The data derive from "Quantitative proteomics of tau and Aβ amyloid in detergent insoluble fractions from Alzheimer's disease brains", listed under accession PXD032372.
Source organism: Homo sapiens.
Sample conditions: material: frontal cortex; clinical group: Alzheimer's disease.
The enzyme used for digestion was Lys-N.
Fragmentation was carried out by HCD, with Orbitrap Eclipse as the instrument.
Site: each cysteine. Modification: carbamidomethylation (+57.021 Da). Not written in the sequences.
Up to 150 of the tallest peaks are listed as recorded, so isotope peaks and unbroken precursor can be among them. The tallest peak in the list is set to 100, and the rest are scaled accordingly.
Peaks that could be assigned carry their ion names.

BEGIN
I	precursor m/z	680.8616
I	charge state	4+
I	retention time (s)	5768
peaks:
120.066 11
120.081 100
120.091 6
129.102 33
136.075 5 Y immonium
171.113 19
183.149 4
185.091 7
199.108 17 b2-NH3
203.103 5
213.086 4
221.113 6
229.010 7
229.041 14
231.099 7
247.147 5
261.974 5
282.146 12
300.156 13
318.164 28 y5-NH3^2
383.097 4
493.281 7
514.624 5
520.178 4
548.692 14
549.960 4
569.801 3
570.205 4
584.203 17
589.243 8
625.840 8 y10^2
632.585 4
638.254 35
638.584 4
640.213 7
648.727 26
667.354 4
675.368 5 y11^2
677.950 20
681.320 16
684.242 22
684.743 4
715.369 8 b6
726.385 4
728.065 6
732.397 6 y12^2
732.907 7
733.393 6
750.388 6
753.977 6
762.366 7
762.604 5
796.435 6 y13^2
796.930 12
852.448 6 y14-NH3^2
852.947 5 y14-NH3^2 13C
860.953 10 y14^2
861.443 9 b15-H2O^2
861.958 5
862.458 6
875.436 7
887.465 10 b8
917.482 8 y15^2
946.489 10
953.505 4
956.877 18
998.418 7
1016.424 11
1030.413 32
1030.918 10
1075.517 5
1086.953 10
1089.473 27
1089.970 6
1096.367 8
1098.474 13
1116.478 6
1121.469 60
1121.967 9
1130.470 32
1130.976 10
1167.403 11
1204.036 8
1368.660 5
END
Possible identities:
1. KSEQEITALEQNVIRLESQVSRY (90%)
Calculated monoisotopic mass: 2719.4141 Da
Error: +1.2 ppm
Backbone bonds with an ion: 7 of 22
Species: Homo sapiens